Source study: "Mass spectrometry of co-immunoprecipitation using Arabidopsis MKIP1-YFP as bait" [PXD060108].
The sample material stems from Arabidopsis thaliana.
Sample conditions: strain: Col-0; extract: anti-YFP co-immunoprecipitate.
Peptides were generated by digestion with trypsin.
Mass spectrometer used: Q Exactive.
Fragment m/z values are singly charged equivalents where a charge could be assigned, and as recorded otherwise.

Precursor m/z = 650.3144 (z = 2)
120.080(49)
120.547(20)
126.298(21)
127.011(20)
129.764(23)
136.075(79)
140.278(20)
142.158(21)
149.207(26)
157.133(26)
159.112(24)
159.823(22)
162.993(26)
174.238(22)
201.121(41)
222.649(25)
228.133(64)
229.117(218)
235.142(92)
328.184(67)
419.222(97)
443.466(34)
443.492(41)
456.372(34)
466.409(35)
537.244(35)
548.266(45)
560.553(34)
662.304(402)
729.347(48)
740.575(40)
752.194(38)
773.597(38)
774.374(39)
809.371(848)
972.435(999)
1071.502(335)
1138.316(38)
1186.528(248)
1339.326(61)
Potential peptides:
1) IDVYFNEASGGK, 0.99
Modifications: none; Chemical formula: C58H86N14O20; Calculated mass: 1298.6143 Da; Mass error: -0.0 ppm; Share of listed intensity explained: 78%; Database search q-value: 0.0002; Stretches of unproven order: A8-K12
Assigned peaks: 419.22 y5; 548.27 y6; 662.30 y7; 809.37 y8; 972.44 y9; 1071.50 y10; 1186.53 y11; 229.12 b2; 328.18 b3; 201.12 a2; 120.08 immonium F; 136.08 immonium Y